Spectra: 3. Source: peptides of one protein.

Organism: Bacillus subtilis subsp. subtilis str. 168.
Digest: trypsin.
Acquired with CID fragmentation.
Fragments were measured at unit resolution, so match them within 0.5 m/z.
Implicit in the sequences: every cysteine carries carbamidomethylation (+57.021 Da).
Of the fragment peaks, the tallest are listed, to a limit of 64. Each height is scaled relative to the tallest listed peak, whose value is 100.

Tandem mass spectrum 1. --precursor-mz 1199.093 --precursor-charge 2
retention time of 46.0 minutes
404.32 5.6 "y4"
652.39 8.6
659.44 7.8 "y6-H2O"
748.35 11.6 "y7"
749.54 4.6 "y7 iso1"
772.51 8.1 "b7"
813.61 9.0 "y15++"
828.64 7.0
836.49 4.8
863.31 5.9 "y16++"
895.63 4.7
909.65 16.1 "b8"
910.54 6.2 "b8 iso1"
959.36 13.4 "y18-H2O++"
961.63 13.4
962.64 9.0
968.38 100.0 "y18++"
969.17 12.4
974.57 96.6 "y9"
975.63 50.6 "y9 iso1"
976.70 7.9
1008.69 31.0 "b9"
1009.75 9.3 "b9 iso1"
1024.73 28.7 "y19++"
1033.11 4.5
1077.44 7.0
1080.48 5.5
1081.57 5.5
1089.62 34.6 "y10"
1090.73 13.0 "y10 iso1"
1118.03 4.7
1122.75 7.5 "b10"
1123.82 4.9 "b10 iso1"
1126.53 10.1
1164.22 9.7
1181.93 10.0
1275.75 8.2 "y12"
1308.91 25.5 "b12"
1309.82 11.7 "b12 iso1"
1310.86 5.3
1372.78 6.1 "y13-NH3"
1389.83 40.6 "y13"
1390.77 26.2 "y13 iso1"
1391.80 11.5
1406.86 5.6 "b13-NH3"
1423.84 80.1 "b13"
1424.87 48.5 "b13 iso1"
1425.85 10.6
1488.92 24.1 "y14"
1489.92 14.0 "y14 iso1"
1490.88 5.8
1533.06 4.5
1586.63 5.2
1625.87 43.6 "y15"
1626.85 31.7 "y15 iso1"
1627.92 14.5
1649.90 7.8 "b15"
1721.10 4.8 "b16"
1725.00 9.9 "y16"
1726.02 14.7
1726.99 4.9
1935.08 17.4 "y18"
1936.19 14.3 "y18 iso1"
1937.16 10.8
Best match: GYEIPIVHVNADDPEACLSAVK
Confidence in the match: 99%
Competing matches: -

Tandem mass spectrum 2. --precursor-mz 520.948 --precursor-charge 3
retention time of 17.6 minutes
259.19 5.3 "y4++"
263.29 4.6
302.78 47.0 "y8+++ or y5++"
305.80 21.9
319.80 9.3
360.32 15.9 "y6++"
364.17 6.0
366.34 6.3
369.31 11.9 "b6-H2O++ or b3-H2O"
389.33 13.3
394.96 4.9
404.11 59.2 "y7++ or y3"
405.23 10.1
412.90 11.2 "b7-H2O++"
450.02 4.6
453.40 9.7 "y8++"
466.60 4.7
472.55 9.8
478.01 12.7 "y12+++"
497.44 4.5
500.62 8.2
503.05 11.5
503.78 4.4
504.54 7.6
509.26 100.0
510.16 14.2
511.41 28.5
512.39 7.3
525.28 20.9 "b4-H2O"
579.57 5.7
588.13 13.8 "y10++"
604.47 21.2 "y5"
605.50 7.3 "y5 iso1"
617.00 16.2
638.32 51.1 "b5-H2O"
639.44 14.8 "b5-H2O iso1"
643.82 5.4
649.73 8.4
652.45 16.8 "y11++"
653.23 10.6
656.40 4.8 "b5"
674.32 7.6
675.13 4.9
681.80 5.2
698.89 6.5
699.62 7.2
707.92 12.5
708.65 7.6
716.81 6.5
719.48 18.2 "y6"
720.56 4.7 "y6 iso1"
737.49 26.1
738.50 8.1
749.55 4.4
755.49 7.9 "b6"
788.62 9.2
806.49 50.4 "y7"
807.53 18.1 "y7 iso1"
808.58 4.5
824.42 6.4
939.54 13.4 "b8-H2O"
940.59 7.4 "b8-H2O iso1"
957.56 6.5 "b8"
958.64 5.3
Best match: EQERIVSDSLTRK
Confidence in the match: 99%
Competing matches: -

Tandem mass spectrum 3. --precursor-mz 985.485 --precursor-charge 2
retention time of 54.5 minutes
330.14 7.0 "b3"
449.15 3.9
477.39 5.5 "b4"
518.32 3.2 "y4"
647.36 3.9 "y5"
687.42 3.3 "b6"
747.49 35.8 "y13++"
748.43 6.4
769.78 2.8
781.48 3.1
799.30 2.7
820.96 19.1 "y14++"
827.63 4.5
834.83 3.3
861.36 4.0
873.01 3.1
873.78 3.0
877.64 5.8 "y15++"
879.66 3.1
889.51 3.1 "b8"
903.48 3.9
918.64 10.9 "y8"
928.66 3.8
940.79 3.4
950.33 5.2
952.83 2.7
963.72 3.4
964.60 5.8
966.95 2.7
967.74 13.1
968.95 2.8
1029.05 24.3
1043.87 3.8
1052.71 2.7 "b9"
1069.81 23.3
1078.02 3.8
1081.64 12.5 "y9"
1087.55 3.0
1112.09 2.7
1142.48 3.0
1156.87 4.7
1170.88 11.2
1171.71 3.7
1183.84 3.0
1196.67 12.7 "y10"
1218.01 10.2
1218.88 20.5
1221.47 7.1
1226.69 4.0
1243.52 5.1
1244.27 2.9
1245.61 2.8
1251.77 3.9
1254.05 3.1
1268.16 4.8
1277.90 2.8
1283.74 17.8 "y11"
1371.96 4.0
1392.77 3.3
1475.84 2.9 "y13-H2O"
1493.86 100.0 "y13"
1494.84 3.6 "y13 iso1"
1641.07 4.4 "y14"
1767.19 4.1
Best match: SELFPLSDYGLTEEEIK
Confidence in the match: 99%
Competing matches: -

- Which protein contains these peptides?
  2-oxoglutarate dehydrogenase E1 component (odhA, P23129).

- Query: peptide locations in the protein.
  SELFPLSDYGLTEEEIK (105-121), GYEIPIVHVNADDPEACLSAVK (419-440), EQERIVSDSLTRK (931-943).

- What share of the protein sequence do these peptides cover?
  Coverage = 52/944 residues = 6%.